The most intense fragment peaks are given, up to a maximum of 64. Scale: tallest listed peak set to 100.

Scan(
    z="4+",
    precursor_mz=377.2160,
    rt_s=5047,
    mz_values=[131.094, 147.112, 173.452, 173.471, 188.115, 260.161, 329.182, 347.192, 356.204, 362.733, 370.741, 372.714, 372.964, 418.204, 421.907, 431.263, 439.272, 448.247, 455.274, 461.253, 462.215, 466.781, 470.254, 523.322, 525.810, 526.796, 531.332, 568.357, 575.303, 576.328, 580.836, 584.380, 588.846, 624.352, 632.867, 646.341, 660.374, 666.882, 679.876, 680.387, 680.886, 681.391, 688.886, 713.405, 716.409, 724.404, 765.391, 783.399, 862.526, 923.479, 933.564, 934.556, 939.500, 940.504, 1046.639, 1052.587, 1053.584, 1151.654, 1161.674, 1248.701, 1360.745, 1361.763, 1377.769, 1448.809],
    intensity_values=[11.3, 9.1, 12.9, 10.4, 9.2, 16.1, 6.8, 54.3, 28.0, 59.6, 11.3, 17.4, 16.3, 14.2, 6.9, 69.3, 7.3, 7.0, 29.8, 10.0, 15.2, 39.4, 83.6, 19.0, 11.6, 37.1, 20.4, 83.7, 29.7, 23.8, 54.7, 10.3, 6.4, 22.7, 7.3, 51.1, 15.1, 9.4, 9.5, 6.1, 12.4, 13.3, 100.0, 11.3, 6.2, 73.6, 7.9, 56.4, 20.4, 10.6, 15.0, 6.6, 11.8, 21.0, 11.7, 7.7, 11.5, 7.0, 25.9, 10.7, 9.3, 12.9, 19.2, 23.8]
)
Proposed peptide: ELSDIAHRIVAPGK [99%]
Formula: C66H112N20O20 | Intensity explained: 71% | Cleavages seen: 11 of 13 | Neutral mass: 1504.835 Da | Order taken from the database: E1-L2, A11-P12
Fragment ions:
- 131.094: z_1
- 147.112: y_1
- 188.115: z_2
- 260.161: c_2
- 347.192: c_3
- 356.204: z_4
- 362.733: z_7++
- 431.263: z_8++
- 455.274: z_5
- 462.215: c_4
- 466.781: z_9++
- 470.254: c_8++
- 523.322: z_10++
- 526.796: c_9++
- 568.357: z_6
- 575.303: c_5
- 576.328: c_10++
- 580.836: z_11++
- 584.380: y_6
- 624.352: z_12++
- 646.341: c_6
- 660.374: c_12++
- 688.886: c_13++
- 783.399: c_7
- 862.526: z_8+H
- 933.564: z_9+H
- 939.500: c_8
- 1046.639: z_10+H
- 1052.587: c_9
- 1151.654: c_10
- 1161.674: z_11+H
- 1248.701: z_12+H

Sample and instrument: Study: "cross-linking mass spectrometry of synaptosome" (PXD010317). Organism: Mus musculus. Cross-linking mass spectrometry with the MS-cleavable cross-linker DSSO was used to map protein-protein interactions and complex architecture in synaptosome and microsome fractions from mouse hippocampus and cerebellum. Each preparation was fractionated by strong cation exchange and the later, higher-charged fractions were analysed by LC-MS. Sample conditions: run type: fraction series; strain: C57BL/6; material: hippocampus; extract: synaptosome fraction; treatment: DSSO cross-linking; fraction: SCX fraction 18. Digestion was done with trypsin. Setup: LTQ Orbitrap Elite, ETD.